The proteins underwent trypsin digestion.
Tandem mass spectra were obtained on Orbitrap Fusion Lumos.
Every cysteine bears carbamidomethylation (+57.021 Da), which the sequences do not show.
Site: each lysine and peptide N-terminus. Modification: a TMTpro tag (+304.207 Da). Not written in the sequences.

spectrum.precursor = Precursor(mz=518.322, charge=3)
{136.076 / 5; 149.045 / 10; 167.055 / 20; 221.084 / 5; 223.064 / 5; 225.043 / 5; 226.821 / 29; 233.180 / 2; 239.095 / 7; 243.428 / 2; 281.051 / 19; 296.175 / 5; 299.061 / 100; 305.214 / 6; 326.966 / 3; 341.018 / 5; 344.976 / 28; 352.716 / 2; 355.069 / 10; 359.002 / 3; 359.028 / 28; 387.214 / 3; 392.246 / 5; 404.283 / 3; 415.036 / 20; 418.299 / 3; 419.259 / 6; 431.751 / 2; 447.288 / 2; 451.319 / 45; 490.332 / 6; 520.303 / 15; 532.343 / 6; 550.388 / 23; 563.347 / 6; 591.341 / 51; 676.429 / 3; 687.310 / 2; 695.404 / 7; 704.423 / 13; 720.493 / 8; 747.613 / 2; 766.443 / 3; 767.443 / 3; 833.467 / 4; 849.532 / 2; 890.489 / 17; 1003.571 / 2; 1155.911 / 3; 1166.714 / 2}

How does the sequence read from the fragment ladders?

The precursor's neutral mass is 1551.944 Da, given m/z 518.322 and charge 3+.

Reading from the C-terminal end, the y series starts at water plus a proton (19.018):
y1 451.319: +432.301 = K(+304.21)
y2 550.388: +99.069 = V
y4 720.493: +170.105 = a gap (could be A + V, or G + L/I, in either order)
y5 849.532: +129.039 = E
From: last y ion; to: whole peptide (MH+); difference: 703.42 = residues not identified by this step

b series read N-terminus first; origin at a proton (1.007):
b1 392.246: +391.239 = S with the terminal +304.21
b2 520.303: +128.057 = Q
b3 591.341: +71.038 = A
b4 704.423: +113.082 = L/I
b5 833.467: +129.044 = E
b6 890.489: +57.022 = G
b7 1003.571: +113.082 = L/I
Last b ion to whole peptide (MH+, less water): 531.37 = a gap (could be K(+304.21) + V, in either order)

The assignment is SQAIEGLVK, and calculation gives its mass as 1551.948 Da. Telling L from I takes more than these masses.

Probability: 0.99
Interpreted peaks:
ion	m/z
intact tag	305.214
b1	392.246
y1	451.319
b2	520.303
y2	550.388
a3	563.347
b3	591.341
a4	676.429
b4	704.423
y4	720.493
b5	833.467
y5	849.532
b6	890.489
b7	1003.571